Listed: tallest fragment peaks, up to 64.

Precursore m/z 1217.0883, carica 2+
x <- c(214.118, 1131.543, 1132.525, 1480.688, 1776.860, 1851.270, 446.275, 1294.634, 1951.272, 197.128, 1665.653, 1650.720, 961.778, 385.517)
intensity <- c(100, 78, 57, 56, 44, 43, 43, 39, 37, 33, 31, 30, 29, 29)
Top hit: VNVETDPVVWYPTEWGDLASR, 0.60
Precursor neutral mass: 2432.162 Da
Ion assignments: 446.275 y4, 1131.543 y10, 1480.688 y12, 214.118 b2, 197.128 internal PV

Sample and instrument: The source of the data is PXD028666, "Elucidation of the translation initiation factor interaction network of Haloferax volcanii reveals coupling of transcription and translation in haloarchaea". Derived from Haloferax volcanii. The sample: material: cytoplasmic extract, nickel affinity eluate; extract: His6-tag co-affinity isolation, tryptic digest. Enzymatic digestion was performed using trypsin. Run on LTQ Orbitrap Velos, fragmented with HCD.